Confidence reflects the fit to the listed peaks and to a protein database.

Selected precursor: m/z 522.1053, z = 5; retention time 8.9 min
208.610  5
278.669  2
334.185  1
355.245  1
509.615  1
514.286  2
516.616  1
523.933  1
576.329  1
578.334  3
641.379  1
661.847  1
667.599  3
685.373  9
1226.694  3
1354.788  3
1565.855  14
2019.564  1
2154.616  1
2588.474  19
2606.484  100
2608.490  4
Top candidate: PKRKAKGDAKGDKAKVKDEPQRR
Estimated confidence: probable
Modifications: none; Error: +0.5 ppm; Matched intensity: 71%; From protein: High mobility group nucleosome-binding domain-containing protein 4 (HMGN4, O00479); Protein positions: 2-24; Observed mass: 2605.490 Da
Annotation:
208.610  5 [?]
278.669  2 [y4++]
334.185  1 [y5-H2O++]
355.245  1 [b6++]
509.615  1 [y13+++]
514.286  2 [y8++]
516.616  1 [?]
523.933  1 [?]
576.329  1 [?]
578.334  3 [y9++]
641.379  1 [b18+++]
661.847  1 [?]
667.599  3 [?]
685.373  9 [y5]
1226.694  3 [y10]
1354.788  3 [y11]
1565.855  14 [?]
2019.564  1 [?]
2154.616  1 [?]
2588.474  19 [?]
2606.484  100 [prec]
2608.490  4 [?]

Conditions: The sample is from Homo sapiens. Survey of the MHC class I immunopeptidome of primary high-grade serous ovarian cancer tumors to find tumor-specific antigens, including those from non-exonic and aberrantly expressed sequences. Each tumor was analysed separately, with some tumors injected twice; there are no treatment or control groups. Protease treatment was omitted before the peptides were measured. MS used: Q Exactive HF.